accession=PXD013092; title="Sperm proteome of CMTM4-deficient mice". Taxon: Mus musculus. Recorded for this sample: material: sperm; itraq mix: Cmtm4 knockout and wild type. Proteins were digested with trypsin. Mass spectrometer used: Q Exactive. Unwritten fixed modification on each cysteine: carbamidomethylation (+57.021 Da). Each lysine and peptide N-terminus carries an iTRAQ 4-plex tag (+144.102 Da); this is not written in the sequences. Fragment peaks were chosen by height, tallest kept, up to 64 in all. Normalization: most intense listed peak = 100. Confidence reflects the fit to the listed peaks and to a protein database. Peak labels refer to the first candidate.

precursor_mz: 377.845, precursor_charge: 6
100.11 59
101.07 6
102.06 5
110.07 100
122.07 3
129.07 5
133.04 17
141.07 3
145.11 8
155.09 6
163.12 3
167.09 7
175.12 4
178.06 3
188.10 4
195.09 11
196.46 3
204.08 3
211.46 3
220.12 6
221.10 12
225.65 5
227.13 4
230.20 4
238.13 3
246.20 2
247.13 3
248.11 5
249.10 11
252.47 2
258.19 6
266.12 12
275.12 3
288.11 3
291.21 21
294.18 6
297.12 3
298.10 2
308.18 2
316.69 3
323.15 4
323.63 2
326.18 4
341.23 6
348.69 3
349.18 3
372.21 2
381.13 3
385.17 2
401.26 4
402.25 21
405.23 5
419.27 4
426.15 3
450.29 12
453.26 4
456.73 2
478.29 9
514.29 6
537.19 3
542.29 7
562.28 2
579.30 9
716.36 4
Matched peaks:
mz,ion
291.21,y1 +K
419.27,y2 +Q
579.30,y3 +C
716.36,y4 +H
258.19,b1 +L
405.23,b2 +M[+15.9949]
542.29,b3 +H
385.17,b8 3+
401.26,y2-H2O
402.25,y2-NH3
562.28,y3-NH3
341.23,b2-CH4SO
478.29,b3-CH4SO
230.20,a1
514.29,a3
266.12,int AGH
323.15,int HQG
426.15,int QHC
101.07,Q immonium
102.06,E immonium
110.07,H immonium
133.04,C(cam) immonium
145.11,intact tag
Interpretation: LM[+15.9949]HHQGECAGHQHCQK
Certainty: very strong, 99%
PTMs: oxidation on M2; Intensity explained: 54%; Cleavages seen: 8 of 15; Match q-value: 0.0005; Taxon: Mus musculus